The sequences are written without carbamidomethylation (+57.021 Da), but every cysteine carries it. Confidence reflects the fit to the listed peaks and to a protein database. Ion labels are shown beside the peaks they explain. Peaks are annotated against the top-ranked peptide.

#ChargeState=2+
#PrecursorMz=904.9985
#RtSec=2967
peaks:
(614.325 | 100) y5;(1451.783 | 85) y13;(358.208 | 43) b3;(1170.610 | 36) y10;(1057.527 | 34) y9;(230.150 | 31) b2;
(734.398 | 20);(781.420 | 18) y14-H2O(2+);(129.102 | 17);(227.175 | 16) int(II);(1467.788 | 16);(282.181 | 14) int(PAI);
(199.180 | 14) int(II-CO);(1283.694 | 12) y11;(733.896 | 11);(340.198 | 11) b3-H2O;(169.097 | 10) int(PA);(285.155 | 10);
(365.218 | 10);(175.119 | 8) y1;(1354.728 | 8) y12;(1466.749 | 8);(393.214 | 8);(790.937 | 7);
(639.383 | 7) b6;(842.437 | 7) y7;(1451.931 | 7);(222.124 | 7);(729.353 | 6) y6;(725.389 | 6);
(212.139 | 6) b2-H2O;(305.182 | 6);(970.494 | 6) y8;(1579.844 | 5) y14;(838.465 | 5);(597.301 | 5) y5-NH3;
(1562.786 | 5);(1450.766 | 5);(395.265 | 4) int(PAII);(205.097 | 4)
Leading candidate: TKQPAIISQLDPVNER, almost certain
Molecular formula: C78H133N23O26 | Calculated mass: 1807.9792 Da | Precursor mass error: +1.8 ppm | Intensity explained: 76% | Backbone bonds with an ion: 11 of 15 | Source protein: ATP-dependent RNA helicase A (DHX9, Q08211) | Location: 1115-1130 | Species: Homo sapiens | Precursor neutral mass: 1807.982 Da

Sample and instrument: The sample analysed here came from Homo sapiens. Experimental condition: clinical group: histologically normal; time: adult; material: B cells; extract: SDS-PAGE gel protein fractionation; method: gel fractionation, LTQ Orbitrap Elite; fraction: 22. Peptide fragmentation: HCD.